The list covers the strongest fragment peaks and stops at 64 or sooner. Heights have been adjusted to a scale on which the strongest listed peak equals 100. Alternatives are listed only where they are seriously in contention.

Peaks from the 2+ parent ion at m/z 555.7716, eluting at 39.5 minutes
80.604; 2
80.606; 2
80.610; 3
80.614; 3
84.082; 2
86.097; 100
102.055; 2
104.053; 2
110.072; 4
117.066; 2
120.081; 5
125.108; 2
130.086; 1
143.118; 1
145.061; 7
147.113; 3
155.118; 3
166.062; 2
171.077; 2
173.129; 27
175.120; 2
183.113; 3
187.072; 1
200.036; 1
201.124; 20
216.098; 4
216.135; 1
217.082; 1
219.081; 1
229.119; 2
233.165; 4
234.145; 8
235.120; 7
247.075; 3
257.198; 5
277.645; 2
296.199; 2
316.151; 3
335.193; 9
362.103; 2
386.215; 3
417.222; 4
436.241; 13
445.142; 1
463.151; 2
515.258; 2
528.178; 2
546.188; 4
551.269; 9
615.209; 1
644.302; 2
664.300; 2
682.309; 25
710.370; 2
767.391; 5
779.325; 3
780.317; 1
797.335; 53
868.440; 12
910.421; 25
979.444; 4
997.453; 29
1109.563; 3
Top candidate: LSIDMDTTSK [very strong]
Theoretical neutral mass: 1109.5274 Da
Precursor error: +1.1 ppm
Intensity explained: 77%
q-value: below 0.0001
Observed mass: 1109.529 Da
Ions assigned:
m/z 84.082: Imm-K-NH3
m/z 86.097: Imm-L/I
m/z 104.053: Imm-M
m/z 130.086: y1-NH3
m/z 147.113: y1
m/z 173.129: a2
m/z 183.113: b2-H2O
m/z 201.124: b2
m/z 216.135: y2-H2O
m/z 217.082: internal-DT
m/z 219.081: internal-DM-CO
m/z 229.119: internal-ID
m/z 234.145: y2
m/z 247.075: internal-DM
m/z 296.199: b3-H2O
m/z 316.151: internal-SID
m/z 335.193: y3
m/z 362.103: internal-DMD
m/z 436.241: y4
m/z 463.151: internal-DMDT
m/z 551.269: y5
m/z 664.300: y6-H2O
m/z 682.309: y6
m/z 779.325: y7-H2O
m/z 780.317: y7-NH3
m/z 797.335: y7
m/z 910.421: y8
m/z 979.444: y9-H2O
m/z 997.453: y9
Likely co-fragmented peptide: SGAVIPHVYAAGEVTGGVHGANR, charge 4, m/z 555.54; its peaks: b2 145.061, y1 175.120, b3 216.098, y4 417.222, y7 710.370, y8 767.391, y9 868.440

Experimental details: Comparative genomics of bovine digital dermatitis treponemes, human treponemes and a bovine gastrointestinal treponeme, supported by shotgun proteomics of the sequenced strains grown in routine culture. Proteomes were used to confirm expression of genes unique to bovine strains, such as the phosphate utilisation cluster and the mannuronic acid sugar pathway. Sample conditions: organism: Treponema phagedenis; material: cell pellet. Digestion enzyme: trypsin. MS instrument: Q Exactive.